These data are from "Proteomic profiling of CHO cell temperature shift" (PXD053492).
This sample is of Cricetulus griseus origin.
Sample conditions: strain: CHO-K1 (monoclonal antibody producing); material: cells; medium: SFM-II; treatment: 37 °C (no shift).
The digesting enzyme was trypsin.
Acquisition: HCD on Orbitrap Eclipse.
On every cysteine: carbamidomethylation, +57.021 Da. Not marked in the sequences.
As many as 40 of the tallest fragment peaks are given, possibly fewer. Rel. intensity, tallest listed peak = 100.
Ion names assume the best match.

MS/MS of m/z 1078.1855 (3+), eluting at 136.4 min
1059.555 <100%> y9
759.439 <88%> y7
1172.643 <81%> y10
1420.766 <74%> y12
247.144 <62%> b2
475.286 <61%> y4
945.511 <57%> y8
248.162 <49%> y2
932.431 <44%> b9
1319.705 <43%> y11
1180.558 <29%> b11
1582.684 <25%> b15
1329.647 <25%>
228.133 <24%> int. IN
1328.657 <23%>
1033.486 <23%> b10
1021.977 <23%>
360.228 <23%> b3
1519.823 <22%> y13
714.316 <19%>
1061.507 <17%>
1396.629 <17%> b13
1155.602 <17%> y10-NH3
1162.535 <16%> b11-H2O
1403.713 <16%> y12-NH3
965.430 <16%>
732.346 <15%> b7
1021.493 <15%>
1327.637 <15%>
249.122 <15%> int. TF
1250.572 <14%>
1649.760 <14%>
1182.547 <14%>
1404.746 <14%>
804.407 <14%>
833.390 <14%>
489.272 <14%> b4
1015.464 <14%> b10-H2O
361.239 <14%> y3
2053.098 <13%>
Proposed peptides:
1. VFIEGADAETFSEGEMVTFINWGNINITK (99%)
Formula: C146H218N34O47S; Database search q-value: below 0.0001; Precursor neutral mass: 3231.535 Da